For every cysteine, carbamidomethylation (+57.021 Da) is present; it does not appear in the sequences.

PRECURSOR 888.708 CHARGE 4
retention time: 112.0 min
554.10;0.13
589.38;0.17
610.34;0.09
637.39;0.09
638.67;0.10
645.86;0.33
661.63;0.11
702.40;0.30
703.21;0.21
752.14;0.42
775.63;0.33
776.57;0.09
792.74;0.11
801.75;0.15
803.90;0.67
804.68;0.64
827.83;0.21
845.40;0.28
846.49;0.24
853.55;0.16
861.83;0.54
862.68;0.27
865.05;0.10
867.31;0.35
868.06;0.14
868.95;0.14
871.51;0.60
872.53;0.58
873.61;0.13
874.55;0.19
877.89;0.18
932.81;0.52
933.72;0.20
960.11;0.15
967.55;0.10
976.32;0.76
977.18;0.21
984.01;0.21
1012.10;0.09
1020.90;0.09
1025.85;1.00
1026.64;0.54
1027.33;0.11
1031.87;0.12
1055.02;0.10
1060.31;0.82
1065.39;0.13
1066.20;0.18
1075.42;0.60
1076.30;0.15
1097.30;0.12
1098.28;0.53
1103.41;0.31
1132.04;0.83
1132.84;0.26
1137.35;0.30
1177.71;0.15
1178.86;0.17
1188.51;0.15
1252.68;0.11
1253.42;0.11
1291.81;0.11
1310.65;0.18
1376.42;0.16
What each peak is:
661.63  y11++
775.63  y13++ +PM
803.90  y14++ +G
932.81  y17++ +AAD
976.32  y18++ +S
1025.85  y19++ +V
1075.42  y20++ +V
1132.04  y21++ +L
1188.51  y22++ +I
1252.68  y24++ +GA
871.51  b18-H2O++
1031.87  y30+++ or b30+++
Plausible peptides:
- NMITGAAQM[Oxidation]DGAILVVSAADGPMPQTREHILLSK [55%]
- NM[Oxidation]ITGAAQMDGAILVVSAADGPMPQTREHILLSK [35%]
Localization is not certain.
From protein: Elongation factor Tu (tuf, P33166)

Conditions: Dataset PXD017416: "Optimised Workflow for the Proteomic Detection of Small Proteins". The sample analysed here came from Bacillus subtilis subsp. subtilis str. 168. Cells sonicated; optional small-protein enrichment on 8.5 nm pore styrene-divinylbenzene resin; TCEP/iodoacetamide; digestion with trypsin, Lys-C or Arg-C (RapiGest in main experiment); C18 tips; nanoLC C18 20 cm; top20 CID on Orbitrap Elite or top10 HCD on Q Exactive. The sample: strain: 168 trp+; material: cells; extract: Lys-C digest; method: LTQ Orbitrap Elite, CID. The sample was digested using trypsin. Peptide fragmentation: CID. Fragment tolerance: 0.5 m/z.